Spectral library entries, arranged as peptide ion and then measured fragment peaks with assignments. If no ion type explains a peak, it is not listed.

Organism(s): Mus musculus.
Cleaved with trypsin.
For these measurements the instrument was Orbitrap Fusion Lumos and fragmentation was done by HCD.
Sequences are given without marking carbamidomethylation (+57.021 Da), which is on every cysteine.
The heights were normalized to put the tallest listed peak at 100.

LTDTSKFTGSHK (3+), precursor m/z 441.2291
120.0806=9 = immonium F
129.1023=80 = y1-H2O
130.0863=14 = y1-NH3
147.1129=27 = y1
171.0766=11 = int(TS-H2O)
187.1441=62 = a2
189.0866=20 = int(TS)
197.1291=6 = b2-H2O
198.1243=6 = int(SK-H2O)
199.0709=7 = int(TD-H2O)
215.1388=27 = b2
216.1342=24 = int(SK)
217.0818=32 = int(TD)
266.1615=10 = y2-H2O
284.1713=16 = y2
312.1534=4 = b3-H2O
371.2018=4 = y3
383.1675=6 = int(TGSH)
393.7148=4 = y7-H2O^2
402.7222=11 = y7^2
428.2241=19 = y4
438.7300=5 = b8-H2O^2
446.2373=16 = y8^2
464.2474=4 = int(TSKF)
487.7560=13 = y9-H2O^2
496.7609=46 = y9^2
511.2663=11 = y5-H2O
529.2747=39 = y5
545.2697=27 = y10-H2O^2
554.2748=61 = y10^2
579.2779=5 = b11-H2O^2
595.7938=32 = y11-H2O^2
604.7988=100 = y11^2
658.3325=22 = y6-H2O
676.3409=69 = y6
804.4357=20 = y7
873.4547=6 = y8-H2O
891.4707=26 = y8
992.5188=11 = y9
Estimated probability: 99%

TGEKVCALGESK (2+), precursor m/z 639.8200
129.1025=100 = y1-H2O
130.0862=15 = y1-NH3
131.0812=12 = a2
147.1134=51 = y1
159.0766=28 = b2
234.1444=56 = y2
240.1342=29 = int(EK-H2O)
258.1433=15 = int(EK)
288.1185=15 = b3
420.2083=37 = y4
496.2689=24 = y9^2
515.2809=27 = b5
551.7823=14 = y10-H2O^2
560.7826=15 = y10^2
561.2857=17 = y10^2 isotope
604.3303=23 = y6
630.8130=39 = parent-H2O^2
764.3605=74 = y7
863.4310=75 = y8
991.5286=25 = y9
Estimated probability: 99%

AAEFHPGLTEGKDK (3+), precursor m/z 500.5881
120.0806=3 = immonium F
122.5669=3 = y2-H2O^2
129.1019=20 = y1-H2O
143.0815=34 = b2
147.1122=8 = y1
201.0867=6 = int(AE)
235.1176=5 = int(HP)
244.1276=4 = a3
262.1410=11 = y2
285.1348=19 = int(FH)
396.1661=15 = int(EFH-H2O)
414.1747=31 = int(EFH)
447.2537=11 = y4
472.7573=15 = y9^2
485.2148=9 = int(AEFH)
532.2828=11 = y10-H2O^2
541.2855=14 = y10^2
556.2603=4 = b5
576.2992=13 = y5
614.8162=20 = y11^2
670.3361=38 = y12-H2O^2
677.3483=14 = y6
679.3403=48 = y12^2
705.8506=7 = y13-H2O^2
714.8563=51 = y13^2
847.4550=9 = y8
926.4962=9 = y9-H2O
944.5025=100 = y9
Estimated probability: 99%

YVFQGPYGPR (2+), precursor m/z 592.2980
120.0806=21 = immonium F
136.0758=42 = immonium Y
175.1182=12 = y1
235.1440=89 = a2
236.1445=5 = a2 isotope
263.1389=32 = b2
276.1340=16 = int(FQ)
329.1903=8 = y3
461.2300=6 = y8^2
589.3116=16 = y5
629.2942=6 = y6-NH3
646.3306=74 = y6
757.3619=9 = y7-NH3
774.3904=42 = y7
921.4592=100 = y8
1020.5173=9 = y9
Estimated probability: 99%